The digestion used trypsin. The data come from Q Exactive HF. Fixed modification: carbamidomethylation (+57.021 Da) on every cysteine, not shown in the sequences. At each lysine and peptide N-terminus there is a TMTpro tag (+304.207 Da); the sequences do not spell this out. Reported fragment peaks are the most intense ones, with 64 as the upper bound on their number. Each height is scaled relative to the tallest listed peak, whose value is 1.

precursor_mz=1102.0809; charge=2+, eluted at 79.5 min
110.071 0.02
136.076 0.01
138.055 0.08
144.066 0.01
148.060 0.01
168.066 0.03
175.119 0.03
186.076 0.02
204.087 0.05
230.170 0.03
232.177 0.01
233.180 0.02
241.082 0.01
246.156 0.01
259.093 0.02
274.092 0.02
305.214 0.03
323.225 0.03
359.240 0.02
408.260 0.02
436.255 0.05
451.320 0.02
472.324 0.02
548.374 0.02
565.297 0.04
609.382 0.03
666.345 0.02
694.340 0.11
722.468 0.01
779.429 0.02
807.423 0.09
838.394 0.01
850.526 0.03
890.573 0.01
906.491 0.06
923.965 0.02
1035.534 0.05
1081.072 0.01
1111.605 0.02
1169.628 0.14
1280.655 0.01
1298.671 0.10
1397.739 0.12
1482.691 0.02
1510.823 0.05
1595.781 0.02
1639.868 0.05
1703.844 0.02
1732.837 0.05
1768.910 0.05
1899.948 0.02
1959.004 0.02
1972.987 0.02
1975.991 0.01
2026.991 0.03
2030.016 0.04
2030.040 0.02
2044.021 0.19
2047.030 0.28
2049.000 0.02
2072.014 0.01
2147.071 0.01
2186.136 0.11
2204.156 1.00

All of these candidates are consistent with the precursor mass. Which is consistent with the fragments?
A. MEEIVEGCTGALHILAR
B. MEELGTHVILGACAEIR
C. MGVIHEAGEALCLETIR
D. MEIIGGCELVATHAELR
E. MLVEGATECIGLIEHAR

Candidate A, MEEIVEGCTGALHILAR. A count of matched b and y ions gives 14 for A, 5 for B, 2 for C, 4 for D and 4 for E.

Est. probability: 0.99
Assigned peaks: 110.071 immonium H | 175.119 y1 | 246.156 y2 | 305.214 tag ion | 359.240 y3 | 408.260 a1 | 436.255 b1 | 472.324 y4 | 565.297 b2 | 609.382 y5 | 666.345 a3 | 694.340 b3 | 722.468 y6 | 779.429 a4 | 807.423 b4 | 850.526 y8 | 906.491 b5 | 1035.534 b6 | 1111.605 y10